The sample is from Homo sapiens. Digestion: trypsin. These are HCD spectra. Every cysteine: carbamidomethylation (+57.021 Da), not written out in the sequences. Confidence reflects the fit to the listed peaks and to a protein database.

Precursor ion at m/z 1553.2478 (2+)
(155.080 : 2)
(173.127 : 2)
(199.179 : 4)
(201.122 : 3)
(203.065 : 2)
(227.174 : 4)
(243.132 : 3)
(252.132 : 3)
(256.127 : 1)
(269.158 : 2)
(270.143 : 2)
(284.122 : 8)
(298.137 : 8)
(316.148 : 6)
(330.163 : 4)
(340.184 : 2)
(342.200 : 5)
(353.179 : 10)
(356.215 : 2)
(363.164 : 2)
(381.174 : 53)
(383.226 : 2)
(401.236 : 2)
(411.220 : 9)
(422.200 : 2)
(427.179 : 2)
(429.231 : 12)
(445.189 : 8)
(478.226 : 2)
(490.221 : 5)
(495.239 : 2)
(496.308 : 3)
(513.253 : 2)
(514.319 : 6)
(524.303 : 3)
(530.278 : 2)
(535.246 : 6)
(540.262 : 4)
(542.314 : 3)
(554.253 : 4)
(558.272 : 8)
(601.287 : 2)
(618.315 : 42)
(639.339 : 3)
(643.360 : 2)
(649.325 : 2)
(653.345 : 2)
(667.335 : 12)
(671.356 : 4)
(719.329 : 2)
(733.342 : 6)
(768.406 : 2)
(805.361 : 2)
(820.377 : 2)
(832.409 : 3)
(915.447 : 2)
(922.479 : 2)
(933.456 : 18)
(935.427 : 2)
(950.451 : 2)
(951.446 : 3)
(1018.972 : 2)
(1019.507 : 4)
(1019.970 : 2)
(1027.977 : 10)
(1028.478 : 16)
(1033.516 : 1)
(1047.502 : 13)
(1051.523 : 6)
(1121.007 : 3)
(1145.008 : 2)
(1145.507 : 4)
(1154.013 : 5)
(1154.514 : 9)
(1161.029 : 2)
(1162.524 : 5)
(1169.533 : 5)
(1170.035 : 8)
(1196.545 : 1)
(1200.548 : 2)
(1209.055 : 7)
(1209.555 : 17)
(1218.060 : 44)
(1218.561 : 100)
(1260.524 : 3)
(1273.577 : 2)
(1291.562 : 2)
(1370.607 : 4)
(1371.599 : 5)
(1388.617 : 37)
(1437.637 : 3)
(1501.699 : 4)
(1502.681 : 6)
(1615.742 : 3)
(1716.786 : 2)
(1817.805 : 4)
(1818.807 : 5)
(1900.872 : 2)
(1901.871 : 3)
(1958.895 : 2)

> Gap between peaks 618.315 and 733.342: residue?
The separation is 115.027, consistent with aspartate (D) at residue mass 115.027.

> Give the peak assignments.
155.080 -> internal PG | 173.127 -> internal SL-CO | 199.179 -> a_2 | 201.122 -> internal SL | 203.065 -> internal DS | 227.174 -> b_2 | 243.132 -> internal LE | 252.132 -> internal PPG | 284.122 -> internal PGE | 298.137 -> internal LDS-H2O | 316.148 -> internal LDS | 330.163 -> internal SLE | 340.184 -> internal LEP | 342.200 -> b_3 | 381.174 -> internal EPPG | 401.236 -> a_4 | 411.220 -> b_4-H2O | 429.231 -> b_4 | 445.189 -> internal DSLE | 478.226 -> internal PPGEP | 514.319 -> a_5 | 524.303 -> b_5-H2O | 535.246 -> internal PPGEPG | 542.314 -> b_5 | 554.253 -> internal PGPSTN | 601.287 -> y_5-NH3 | 618.315 -> y_5 | 643.360 -> a_6 | 653.345 -> b_6-H2O | 671.356 -> b_6 | 733.342 -> y_6 | 768.406 -> b_7 | 832.409 -> y_7 | 915.447 -> y_8-H2O | 922.479 -> b_9 | 933.456 -> y_8 | 1018.972 -> y_19-H2O^2+ | 1027.977 -> y_19^2+ | 1028.478 -> y_19^2+ isotope | 1033.516 -> b_10-H2O | 1051.523 -> b_10 | 1121.007 -> y_21^2+ | 1145.507 -> y_10-NH3 | 1161.029 -> y_22-NH3^2+ | 1162.524 -> y_10 | 1169.533 -> y_22^2+ | 1170.035 -> y_22^2+ isotope | 1209.055 -> y_23-H2O^2+ | 1209.555 -> y_23-NH3^2+ | 1218.060 -> y_23^2+ | 1218.561 -> y_23^2+ isotope | 1291.562 -> y_11 | 1370.607 -> y_12-H2O | 1371.599 -> y_12-NH3 | 1388.617 -> y_12 | 1501.699 -> y_13 | 1615.742 -> y_14 | 1716.786 -> y_15 | 1900.872 -> y_17 | 1901.871 -> y_17 isotope

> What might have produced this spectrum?
LLDSLEPPGEPGPSTNIPENDTVDGREEK, 99%